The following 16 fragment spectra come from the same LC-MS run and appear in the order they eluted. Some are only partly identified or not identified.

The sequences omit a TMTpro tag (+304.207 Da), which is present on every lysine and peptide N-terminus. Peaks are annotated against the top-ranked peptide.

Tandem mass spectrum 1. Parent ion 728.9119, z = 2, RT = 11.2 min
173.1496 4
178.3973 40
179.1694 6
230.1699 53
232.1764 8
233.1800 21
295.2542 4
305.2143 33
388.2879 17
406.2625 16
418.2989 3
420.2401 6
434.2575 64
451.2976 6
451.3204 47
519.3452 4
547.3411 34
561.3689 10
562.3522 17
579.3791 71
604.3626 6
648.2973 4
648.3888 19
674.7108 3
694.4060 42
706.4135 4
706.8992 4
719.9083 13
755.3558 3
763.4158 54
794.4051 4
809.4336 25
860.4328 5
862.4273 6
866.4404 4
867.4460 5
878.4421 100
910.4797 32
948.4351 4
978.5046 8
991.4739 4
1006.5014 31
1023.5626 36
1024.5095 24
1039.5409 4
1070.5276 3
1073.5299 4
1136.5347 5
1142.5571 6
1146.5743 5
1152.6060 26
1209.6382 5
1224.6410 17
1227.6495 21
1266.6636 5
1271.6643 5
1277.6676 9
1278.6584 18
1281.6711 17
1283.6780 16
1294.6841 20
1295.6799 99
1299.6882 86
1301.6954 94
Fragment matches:
305.2143 → intact tag
406.2625 → a1
434.2575 → b1
451.3204 → y1
519.3452 → a2
547.3411 → b2
561.3689 → y2-H2O
562.3522 → y2-NH3
579.3791 → y2
648.3888 → b3
694.4060 → y3
719.9083 → p-H2O²⁺
763.4158 → b4
809.4336 → y4
860.4328 → b5-H2O
878.4421 → b5
910.4797 → y5
978.5046 → a6
1006.5014 → b6
1023.5626 → y6
Leading candidate: ELTDDQK
Probability correct: 0.95
Modified residues: only the fixed ones | Molecular formula: C50[13C]14H107N11[15N]4O22 | Precursor mass error: +1.8 ppm | Bond coverage: 6 of 6 | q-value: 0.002

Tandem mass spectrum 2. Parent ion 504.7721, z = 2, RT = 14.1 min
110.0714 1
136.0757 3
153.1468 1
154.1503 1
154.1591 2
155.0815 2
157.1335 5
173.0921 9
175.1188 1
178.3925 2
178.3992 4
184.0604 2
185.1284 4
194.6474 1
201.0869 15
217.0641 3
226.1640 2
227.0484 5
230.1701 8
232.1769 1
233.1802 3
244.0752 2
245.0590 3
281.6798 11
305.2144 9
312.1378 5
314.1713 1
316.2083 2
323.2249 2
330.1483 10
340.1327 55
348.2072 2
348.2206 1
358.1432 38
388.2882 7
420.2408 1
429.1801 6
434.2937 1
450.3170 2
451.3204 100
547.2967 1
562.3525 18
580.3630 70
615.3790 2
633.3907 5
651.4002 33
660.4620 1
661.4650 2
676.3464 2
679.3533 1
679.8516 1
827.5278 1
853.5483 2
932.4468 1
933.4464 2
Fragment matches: no assignments
Leading candidate: unknown

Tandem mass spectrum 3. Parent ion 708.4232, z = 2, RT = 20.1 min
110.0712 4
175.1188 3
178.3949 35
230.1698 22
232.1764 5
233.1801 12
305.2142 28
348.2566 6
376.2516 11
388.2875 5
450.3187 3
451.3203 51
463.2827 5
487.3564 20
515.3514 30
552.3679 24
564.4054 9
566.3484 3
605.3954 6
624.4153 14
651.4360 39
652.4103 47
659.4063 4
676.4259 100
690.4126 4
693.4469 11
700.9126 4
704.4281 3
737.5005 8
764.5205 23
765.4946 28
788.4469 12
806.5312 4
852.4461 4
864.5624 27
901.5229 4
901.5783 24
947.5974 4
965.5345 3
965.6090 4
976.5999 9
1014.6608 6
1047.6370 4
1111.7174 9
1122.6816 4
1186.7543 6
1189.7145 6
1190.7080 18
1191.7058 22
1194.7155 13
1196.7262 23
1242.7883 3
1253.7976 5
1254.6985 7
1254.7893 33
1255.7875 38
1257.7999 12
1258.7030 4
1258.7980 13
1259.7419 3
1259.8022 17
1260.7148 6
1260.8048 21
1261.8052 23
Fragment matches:
305.2142 → intact tag
348.2566 → a1
376.2516 → b1
451.3203 → y1
463.2827 → b2
564.4054 → y2
659.4063 → b4-CH4SO
676.4259 → y3-NH3
693.4469 → y3
788.4469 → b5-CH4SO
806.5312 → y4
852.4461 → b5
965.5345 → b6
976.5999 → y6-CH4SO
Leading candidate: ASM[Oxidation]IELK
Probability correct: 0.85
Modified residues: oxidation on M3 | Molecular formula: C50[13C]14H112N10[15N]4O18S | Precursor mass error: -2.3 ppm | Bond coverage: 6 of 6 | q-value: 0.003

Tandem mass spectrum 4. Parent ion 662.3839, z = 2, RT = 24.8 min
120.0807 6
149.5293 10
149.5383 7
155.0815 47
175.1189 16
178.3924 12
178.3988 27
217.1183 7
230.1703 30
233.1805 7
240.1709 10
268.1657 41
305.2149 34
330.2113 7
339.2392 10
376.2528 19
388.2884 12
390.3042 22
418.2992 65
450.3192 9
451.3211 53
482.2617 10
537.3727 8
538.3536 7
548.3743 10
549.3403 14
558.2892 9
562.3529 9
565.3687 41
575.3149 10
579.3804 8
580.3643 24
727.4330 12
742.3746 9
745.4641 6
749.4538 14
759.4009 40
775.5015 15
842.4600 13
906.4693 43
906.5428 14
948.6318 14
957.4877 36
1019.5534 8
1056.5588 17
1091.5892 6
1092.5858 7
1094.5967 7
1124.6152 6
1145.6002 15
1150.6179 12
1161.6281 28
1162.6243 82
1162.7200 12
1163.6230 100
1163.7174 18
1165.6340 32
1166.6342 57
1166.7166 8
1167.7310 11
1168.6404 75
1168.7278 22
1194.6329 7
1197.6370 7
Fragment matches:
120.0807 → F immonium
175.1189 → y1
305.2149 → intact tag
390.3042 → a1
418.2992 → b1
537.3727 → a2
558.2892 → y5-NH3
565.3687 → b2
575.3149 → y5
742.3746 → y7-NH3
749.4538 → b4
759.4009 → y7
906.4693 → y8
Leading candidate: LFPSPTTTR
Probability correct: 0.55

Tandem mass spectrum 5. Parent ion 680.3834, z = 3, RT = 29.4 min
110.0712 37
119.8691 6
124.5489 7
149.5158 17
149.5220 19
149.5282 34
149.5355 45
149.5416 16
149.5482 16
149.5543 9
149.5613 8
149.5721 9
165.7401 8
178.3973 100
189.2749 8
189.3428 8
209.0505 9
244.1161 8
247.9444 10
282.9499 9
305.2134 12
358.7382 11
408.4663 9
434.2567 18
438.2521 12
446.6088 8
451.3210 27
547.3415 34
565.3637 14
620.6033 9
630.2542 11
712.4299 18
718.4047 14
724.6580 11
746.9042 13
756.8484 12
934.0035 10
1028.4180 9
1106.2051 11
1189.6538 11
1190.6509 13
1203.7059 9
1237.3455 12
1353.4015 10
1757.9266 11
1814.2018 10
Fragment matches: no assignments
Leading candidate: unassigned

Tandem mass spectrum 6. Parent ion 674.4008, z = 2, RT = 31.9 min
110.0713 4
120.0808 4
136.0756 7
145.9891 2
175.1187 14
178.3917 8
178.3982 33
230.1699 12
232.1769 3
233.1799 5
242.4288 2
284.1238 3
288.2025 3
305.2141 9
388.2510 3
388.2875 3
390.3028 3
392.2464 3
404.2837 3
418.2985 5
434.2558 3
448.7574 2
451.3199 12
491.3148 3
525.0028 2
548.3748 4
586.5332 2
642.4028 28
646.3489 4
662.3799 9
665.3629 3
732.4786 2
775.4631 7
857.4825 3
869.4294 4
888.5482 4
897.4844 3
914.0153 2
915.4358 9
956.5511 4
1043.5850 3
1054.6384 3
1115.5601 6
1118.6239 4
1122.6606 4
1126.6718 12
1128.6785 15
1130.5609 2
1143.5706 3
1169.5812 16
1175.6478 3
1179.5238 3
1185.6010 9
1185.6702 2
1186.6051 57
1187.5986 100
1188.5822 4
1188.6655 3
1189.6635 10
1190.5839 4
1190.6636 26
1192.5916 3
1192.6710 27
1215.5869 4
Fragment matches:
175.1187 → y1
305.2141 → intact tag
392.2464 → b1
491.3148 → b2
662.3799 → b4
775.4631 → b5
857.4825 → y8
888.5482 → b6
956.5511 → y9
Leading candidate: SVGNLILGDR
Probability correct: 0.80

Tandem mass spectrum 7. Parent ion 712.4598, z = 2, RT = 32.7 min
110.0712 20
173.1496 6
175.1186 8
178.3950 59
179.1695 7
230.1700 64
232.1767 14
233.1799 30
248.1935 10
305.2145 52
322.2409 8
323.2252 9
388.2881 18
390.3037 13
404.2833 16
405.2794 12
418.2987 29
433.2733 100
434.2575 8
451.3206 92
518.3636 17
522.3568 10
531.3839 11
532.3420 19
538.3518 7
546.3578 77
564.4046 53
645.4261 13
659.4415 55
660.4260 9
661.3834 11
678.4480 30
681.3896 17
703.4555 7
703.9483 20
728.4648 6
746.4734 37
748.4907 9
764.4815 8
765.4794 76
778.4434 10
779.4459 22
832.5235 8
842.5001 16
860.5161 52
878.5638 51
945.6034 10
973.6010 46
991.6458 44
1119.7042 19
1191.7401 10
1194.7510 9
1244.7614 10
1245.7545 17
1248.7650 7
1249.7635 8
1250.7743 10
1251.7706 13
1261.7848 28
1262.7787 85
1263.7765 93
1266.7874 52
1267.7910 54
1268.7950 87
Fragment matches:
305.2145 → intact tag
405.2794 → a1
433.2733 → b1
451.3206 → y1
518.3636 → a2
546.3578 → b2
564.4046 → y2
659.4415 → b3
678.4480 → y3
703.4555 → p-H2O²⁺
703.9483 → p-NH3²⁺
728.4648 → b4-H2O
746.4734 → b4
765.4794 → y4
832.5235 → a5
842.5001 → b5-H2O
860.5161 → b5
878.5638 → y5
945.6034 → a6
973.6010 → b6
991.6458 → y6
Leading candidate: QILSNLK
Probability correct: 0.95
Modified residues: only the fixed ones | Molecular formula: C52[13C]14H116N12[15N]4O17 | Precursor mass error: -0.3 ppm | Bond coverage: 6 of 6 | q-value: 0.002

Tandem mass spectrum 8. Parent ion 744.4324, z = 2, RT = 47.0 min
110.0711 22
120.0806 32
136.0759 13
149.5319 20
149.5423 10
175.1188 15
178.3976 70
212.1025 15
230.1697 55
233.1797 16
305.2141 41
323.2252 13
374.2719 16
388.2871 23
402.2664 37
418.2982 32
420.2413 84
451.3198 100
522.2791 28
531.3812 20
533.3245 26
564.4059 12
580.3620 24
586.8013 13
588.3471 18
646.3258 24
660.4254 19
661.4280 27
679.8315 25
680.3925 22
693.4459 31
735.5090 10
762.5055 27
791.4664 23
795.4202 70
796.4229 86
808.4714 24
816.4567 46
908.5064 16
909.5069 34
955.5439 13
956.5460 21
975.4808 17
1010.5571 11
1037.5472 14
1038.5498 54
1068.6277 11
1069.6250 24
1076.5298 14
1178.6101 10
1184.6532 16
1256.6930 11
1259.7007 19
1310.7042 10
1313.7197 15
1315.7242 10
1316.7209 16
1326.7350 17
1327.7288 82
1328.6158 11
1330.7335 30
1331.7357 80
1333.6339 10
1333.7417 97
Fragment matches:
120.0806 → F immonium
305.2141 → intact tag
420.2413 → b1
451.3198 → y1
533.3245 → b2
580.3620 → y2
680.3925 → b3
693.4459 → y3
795.4202 → b4
808.4714 → y4
908.5064 → b5
955.5439 → y5
1037.5472 → b6
1068.6277 → y6
Leading candidate: DLFDLEK
Probability correct: 0.95
Modified residues: only the fixed ones | Molecular formula: C56[13C]14H112N10[15N]4O20 | Precursor mass error: -1.7 ppm | Bond coverage: 6 of 6 | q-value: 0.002

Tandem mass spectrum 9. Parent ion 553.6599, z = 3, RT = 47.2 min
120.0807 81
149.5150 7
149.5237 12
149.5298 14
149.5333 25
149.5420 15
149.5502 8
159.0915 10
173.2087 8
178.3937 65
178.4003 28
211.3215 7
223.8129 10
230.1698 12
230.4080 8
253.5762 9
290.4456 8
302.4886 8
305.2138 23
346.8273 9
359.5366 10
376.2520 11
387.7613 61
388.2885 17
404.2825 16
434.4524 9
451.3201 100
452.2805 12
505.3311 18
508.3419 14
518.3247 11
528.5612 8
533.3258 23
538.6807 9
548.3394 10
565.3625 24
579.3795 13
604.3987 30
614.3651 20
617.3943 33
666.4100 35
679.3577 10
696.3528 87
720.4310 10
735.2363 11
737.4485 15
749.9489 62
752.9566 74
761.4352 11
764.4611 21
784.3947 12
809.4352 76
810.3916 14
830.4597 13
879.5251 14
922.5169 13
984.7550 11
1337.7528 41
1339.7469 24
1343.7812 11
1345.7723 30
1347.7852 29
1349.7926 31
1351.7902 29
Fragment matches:
120.0807 → F immonium
305.2138 → intact tag
451.3201 → y1
452.2805 → b1
548.3394 → y2-NH3
565.3625 → y2
666.4100 → y3
696.3528 → b3
737.4485 → y4
809.4352 → b4
922.5169 → b5
Leading candidate: FEDLLATNK
Probability correct: 0.95
Modified residues: only the fixed ones | Molecular formula: C63[13C]14H125N13[15N]4O22 | Precursor mass error: +2.6 ppm | Bond coverage: 7 of 8 | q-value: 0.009

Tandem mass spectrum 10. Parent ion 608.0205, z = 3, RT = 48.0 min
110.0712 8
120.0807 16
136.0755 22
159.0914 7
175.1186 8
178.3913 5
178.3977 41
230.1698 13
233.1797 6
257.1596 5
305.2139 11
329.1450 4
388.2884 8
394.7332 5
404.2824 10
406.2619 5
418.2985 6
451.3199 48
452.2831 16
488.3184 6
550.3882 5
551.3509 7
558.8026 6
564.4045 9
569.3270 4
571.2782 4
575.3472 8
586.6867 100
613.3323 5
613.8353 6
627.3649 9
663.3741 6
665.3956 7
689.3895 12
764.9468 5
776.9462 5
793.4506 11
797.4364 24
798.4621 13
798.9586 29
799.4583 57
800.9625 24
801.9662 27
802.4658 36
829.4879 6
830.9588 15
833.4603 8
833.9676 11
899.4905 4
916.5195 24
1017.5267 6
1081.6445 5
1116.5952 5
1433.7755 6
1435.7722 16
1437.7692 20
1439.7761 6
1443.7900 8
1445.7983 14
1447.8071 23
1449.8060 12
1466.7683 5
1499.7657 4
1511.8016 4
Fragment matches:
120.0807 → F immonium
175.1186 → y1
257.1596 → y2-NH3
305.2139 → intact tag
452.2831 → b1
488.3184 → y4
551.3509 → b2
665.3956 → b3
793.4506 → b4
829.4879 → y7
899.4905 → y8-NH3
916.5195 → y8
1435.7722 → b10
Leading candidate: FVNQISNNITIVR
Probability correct: 0.90
Modified residues: only the fixed ones | Molecular formula: C75[13C]7H137N21[15N]2O23 | Precursor mass error: -2.0 ppm | Bond coverage: 9 of 12 | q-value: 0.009

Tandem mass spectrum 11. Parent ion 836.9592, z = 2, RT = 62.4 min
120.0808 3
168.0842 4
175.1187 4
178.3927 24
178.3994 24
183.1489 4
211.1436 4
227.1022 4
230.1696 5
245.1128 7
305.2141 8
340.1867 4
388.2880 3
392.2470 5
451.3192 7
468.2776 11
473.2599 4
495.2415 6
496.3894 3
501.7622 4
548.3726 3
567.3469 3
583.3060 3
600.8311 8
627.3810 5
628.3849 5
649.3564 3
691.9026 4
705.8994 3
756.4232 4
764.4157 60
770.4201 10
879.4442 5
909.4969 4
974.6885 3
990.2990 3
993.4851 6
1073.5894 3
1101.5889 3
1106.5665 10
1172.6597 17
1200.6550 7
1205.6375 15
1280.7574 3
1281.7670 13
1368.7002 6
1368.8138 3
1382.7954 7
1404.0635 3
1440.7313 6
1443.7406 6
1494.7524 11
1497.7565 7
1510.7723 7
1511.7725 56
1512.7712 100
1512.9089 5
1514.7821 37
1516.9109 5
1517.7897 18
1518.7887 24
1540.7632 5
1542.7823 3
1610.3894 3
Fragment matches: no assignments
Leading candidate: unidentified

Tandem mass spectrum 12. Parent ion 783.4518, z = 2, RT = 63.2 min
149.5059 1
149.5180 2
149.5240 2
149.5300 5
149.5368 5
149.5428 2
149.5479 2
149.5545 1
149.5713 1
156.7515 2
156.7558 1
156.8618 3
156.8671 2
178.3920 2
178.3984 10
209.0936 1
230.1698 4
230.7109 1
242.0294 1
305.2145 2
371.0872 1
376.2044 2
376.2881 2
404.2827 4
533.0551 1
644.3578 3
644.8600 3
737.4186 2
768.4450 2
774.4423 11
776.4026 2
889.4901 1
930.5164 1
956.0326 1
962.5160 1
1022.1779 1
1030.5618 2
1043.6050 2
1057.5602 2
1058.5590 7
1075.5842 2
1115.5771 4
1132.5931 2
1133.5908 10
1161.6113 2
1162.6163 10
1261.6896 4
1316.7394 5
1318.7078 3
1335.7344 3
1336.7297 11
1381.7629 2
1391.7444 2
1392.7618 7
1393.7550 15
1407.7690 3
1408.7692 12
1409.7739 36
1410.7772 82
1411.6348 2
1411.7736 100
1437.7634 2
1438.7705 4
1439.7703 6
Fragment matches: no assignments
Leading candidate: no confident match

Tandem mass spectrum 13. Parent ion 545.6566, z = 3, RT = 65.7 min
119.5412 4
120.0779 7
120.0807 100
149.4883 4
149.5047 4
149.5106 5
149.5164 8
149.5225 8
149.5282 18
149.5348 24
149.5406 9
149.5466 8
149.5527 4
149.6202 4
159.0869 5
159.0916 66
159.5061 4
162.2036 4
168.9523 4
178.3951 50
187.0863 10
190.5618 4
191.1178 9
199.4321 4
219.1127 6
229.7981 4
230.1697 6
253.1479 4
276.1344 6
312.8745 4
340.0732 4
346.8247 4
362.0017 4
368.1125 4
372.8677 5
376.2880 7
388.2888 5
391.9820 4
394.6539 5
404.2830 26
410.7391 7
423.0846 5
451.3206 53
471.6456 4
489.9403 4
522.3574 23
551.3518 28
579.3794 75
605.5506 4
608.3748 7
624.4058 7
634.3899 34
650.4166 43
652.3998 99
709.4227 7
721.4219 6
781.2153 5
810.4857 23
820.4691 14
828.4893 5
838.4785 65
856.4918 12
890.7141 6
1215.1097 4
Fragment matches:
120.0807 → F immonium
159.0916 → W immonium
191.1178 → internal FA-CO
219.1127 → internal FA
276.1344 → internal FAG
376.2880 → a1
404.2830 → b1
451.3206 → y1
522.3574 → y2
551.3518 → b2
579.3794 → y3
624.4058 → a3
634.3899 → b3-H2O
650.4166 → y4
652.3998 → b3
810.4857 → a4
820.4691 → b4-H2O
838.4785 → b4
Leading candidate: VFTWFAGAK
Probability correct: 0.99
Modified residues: only the fixed ones | Molecular formula: C68[13C]14H121N13[15N]4O17 | Precursor mass error: +0.1 ppm | Bond coverage: 8 of 8 | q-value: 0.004

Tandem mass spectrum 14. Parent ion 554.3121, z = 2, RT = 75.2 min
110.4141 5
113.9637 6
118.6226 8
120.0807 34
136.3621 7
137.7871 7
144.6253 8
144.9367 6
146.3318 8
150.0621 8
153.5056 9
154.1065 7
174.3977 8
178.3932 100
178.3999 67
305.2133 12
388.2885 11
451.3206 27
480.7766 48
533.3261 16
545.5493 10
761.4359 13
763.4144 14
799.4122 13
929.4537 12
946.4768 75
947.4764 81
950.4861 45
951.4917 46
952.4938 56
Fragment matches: no assignments
Leading candidate: unassigned

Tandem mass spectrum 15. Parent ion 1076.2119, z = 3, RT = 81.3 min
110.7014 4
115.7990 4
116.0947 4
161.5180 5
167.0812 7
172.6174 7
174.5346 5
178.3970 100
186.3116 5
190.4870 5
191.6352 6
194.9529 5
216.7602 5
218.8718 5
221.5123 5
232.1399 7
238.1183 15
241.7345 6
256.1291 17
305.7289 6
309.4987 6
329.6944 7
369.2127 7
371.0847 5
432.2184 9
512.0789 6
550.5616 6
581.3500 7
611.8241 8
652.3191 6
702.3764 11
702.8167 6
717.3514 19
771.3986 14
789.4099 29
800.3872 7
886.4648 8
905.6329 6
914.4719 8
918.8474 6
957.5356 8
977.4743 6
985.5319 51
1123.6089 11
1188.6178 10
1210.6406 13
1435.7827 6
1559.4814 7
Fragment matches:
232.1399 → y2
238.1183 → internal PSA-H2O
256.1291 → internal PSA
369.2127 → internal PSAL
432.2184 → y4
702.3764 → b3
717.3514 → y7
771.3986 → b4-H2O
789.4099 → b4
800.3872 → y8-CH4SO
886.4648 → b5
957.5356 → a6
977.4743 → y9
985.5319 → b6
1123.6089 → y11-CH4SO
1210.6406 → y12-CH4SO
Leading candidate: SYFSPVPSALLEQNDSPIIM[Oxidation]GIDEAGR
Probability correct: 0.90
Modified residues: oxidation on M20 | Molecular formula: C136[13C]7H225N33[15N]2O47S | Precursor mass error: -1.5 ppm | Bond coverage: 8 of 26 | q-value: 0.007

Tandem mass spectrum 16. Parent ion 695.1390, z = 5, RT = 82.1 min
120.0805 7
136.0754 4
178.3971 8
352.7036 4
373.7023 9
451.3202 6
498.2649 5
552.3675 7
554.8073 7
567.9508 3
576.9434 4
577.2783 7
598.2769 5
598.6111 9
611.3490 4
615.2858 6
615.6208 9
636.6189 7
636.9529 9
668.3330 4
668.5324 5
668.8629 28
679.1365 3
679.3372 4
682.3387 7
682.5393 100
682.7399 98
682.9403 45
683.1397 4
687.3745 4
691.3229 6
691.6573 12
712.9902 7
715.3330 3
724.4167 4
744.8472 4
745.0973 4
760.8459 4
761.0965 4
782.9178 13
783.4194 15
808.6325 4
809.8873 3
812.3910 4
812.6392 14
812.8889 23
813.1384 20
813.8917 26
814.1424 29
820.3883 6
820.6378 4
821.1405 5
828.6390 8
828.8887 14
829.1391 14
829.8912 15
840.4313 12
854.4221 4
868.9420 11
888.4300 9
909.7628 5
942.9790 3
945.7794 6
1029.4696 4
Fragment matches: no assignments
Leading candidate: not identified

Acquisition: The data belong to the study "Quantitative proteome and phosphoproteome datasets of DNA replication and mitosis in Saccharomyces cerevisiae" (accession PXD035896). Sampled organism(s): Saccharomyces cerevisiae. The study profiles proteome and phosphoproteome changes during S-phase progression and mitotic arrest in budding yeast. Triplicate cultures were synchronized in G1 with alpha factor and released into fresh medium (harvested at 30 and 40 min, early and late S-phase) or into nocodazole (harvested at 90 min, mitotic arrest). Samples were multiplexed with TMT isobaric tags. Sample details: strain: W303; material: cells; genotype: wild type; medium: YEPD (yeast extract, peptone, glucose); method: TMT isobaric labelling. Protease used: trypsin. Fragmentation: HCD.